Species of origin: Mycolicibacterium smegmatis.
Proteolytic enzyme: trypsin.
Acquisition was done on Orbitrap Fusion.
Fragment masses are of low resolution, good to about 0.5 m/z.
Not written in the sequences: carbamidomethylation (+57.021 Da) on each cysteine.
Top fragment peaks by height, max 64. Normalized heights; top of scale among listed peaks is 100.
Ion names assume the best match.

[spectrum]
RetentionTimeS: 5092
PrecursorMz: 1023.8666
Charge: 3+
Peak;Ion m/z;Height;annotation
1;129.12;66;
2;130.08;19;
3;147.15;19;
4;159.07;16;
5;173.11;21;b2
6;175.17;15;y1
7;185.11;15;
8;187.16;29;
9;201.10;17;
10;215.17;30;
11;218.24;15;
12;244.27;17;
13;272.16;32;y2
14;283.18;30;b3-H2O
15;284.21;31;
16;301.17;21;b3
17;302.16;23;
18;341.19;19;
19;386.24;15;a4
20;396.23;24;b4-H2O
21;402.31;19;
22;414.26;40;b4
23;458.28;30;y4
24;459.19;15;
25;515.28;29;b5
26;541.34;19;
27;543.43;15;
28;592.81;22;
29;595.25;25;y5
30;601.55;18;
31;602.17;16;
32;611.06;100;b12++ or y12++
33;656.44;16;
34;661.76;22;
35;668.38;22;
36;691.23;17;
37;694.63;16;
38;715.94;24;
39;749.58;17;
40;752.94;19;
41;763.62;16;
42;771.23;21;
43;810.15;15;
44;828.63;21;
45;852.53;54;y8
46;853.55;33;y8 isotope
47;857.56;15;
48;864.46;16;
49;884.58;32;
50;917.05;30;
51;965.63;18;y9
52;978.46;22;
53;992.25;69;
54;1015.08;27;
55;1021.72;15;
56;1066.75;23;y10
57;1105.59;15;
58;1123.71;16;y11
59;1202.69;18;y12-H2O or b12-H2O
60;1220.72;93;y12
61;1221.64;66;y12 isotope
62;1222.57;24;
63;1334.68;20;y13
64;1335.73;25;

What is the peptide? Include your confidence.
DGKLTAEDFSGVTISLTNPGTLGTVHSVPR
P(correct): 99%
Other possibilities: nothing close